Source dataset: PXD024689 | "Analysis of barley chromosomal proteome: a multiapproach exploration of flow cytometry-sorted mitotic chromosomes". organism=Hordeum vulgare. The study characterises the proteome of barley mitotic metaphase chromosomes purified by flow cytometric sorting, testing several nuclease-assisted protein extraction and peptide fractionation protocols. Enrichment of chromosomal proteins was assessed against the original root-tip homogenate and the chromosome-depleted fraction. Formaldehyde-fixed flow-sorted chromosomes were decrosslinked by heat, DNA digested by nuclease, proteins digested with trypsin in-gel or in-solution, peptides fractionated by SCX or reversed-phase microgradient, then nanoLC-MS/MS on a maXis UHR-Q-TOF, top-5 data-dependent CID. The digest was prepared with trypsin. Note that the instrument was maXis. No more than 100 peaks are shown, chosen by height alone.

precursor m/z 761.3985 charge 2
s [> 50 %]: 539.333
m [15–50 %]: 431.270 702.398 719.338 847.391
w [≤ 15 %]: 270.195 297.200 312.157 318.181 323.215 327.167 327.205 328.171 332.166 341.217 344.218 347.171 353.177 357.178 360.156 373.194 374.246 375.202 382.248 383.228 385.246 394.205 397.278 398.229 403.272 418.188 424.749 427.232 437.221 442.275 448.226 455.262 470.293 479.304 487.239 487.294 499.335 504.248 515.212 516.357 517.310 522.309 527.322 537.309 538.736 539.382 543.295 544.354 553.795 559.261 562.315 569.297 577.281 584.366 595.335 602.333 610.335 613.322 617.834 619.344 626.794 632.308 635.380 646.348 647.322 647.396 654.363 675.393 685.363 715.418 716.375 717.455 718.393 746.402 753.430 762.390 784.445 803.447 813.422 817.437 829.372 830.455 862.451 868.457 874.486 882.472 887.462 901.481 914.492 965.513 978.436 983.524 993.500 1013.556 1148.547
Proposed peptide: LLFGLMQSQEEAR
Conf.: secure, 99%
Monoisotopic mass: 1520.7657 Da; Precursor mass error: +11.0 ppm; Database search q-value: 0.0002; Residues the ladder does not order: L1-F3, E11-R13
Peak annotations:
- 375.202: y3
- 504.248: y4
- 632.308: y5
- 719.338: y6
- 847.391: y7
- 978.436: y8
- 1148.547: y10
- 374.246: b3
- 431.270: b4
- 544.354: b5
- 675.393: b6
- 803.447: b7
- 403.272: a4
- 516.357: a5
- 647.396: a6